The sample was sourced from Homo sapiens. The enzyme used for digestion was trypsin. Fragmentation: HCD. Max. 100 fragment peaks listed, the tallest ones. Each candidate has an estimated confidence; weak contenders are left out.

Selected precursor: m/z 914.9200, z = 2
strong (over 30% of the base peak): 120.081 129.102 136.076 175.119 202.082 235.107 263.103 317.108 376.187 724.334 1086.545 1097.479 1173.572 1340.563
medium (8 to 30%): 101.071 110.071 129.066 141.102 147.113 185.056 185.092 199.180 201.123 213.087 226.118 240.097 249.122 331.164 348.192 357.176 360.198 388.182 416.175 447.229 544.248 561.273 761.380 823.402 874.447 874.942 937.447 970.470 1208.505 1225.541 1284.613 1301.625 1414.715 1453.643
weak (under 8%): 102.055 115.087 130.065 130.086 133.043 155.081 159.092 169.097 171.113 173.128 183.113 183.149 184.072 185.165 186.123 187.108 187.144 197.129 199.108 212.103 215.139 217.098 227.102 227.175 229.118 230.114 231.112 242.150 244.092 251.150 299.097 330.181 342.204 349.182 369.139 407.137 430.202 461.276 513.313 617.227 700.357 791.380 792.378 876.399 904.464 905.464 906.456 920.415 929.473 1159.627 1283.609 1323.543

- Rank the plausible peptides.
  1. N[+0.9840]FILDQC[+57.0215]NVYNSGQR, 0.99

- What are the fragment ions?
  263.103 → b2
235.107 → a2
724.334 → y6
202.082 → int(NS)
120.081 → Imm-F
1097.479 → y9
175.119 → y1
136.076 → Imm-Y
376.187 → b3
1340.563 → y11
937.447 → y8
561.273 → y5
1225.541 → y10
1453.643 → y12
823.402 → y7
447.229 → y4
101.071 → Imm-Q
1208.505 → y10-NH3
360.198 → y3
201.123 → int(LD-CO)
544.248 → y5-NH3
199.180 → int(IL-CO)
348.192 → a3
357.176 → int(LDQ)
244.092 → int(DQ)
920.415 → y8-NH3
1323.543 → y11-NH3
430.202 → y4-NH3
184.072 → int(NS-H2O)
227.175 → int(IL)
229.118 → int(LD)
133.043 → Imm-C(cam)
342.204 → int(ILD)

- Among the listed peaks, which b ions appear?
  b2 and b3.